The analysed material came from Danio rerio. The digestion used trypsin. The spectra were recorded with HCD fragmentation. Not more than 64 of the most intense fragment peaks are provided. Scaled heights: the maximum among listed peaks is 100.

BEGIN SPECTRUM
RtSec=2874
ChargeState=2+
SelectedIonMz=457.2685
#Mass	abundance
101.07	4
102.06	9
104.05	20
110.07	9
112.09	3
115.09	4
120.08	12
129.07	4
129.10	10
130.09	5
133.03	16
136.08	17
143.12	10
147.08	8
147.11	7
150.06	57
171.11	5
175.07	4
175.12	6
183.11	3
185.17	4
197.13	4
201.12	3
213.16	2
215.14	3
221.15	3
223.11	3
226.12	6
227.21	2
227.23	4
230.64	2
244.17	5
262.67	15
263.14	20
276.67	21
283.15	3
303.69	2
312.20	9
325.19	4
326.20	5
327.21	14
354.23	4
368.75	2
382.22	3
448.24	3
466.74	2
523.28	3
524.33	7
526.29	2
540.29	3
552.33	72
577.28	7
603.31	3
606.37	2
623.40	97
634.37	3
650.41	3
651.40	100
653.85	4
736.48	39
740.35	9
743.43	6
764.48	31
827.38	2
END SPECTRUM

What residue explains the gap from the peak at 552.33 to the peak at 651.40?
The two peaks differ by 99.07; this matches valine (V), residue mass 99.07.

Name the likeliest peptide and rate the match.
AVRPQVLM [highly likely]

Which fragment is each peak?
101.07 = Imm-Q, 104.05 = Imm-M, 112.09 = Imm-R-17, 143.12 = a2, 150.06 = y1, 171.11 = b2, 185.17 = int VL-28, 213.16 = int VL, 226.12 = int PQ, 263.14 = y2, 276.67 = b5^2+, 325.19 = int PQV, 326.20 = b6^2+, 327.21 = b3, 382.22 = int RPQ, 524.33 = a5, 552.33 = b5, 623.40 = a6, 634.37 = b6-17, 651.40 = b6, 736.48 = a7, 743.43 = y6, 764.48 = b7

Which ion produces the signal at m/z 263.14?
Identity of m/z 263.14: y2 - the last 2 residues (LM), charge 1+.

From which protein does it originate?
Large ribosomal subunit protein eL34 (rpl34, Q7ZWJ7), residues 58 to 65.

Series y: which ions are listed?
y1, y2 and y6.